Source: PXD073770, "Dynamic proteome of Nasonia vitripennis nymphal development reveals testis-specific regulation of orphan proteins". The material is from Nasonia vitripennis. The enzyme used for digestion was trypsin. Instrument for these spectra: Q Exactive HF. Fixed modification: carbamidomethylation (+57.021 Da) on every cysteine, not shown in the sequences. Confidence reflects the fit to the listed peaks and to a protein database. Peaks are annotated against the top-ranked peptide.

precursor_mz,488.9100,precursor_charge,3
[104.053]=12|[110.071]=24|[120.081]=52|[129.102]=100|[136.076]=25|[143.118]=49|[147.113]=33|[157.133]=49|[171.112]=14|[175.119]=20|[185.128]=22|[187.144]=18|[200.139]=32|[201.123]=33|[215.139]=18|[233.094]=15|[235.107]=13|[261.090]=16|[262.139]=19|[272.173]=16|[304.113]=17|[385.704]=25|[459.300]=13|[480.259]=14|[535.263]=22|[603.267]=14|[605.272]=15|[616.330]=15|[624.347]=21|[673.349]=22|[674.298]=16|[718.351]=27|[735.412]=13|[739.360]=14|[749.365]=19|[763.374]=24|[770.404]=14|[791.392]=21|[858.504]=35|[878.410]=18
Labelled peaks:
147.11,y1 +K
185.13,b2 +AL
385.70,b7^2+
129.10,y1-18
157.13,a2
120.08,immonium F
Top candidate: ALKCPEASFEQGK - 90%
PTMs: only the fixed ones
Molecular formula: C63H101N17O21S
Calculated monoisotopic mass: 1463.7079 Da
Error: +0.2 ppm
Explained intensity: 29%
Cleavages seen: 3 of 12
Neutral mass: 1463.708 Da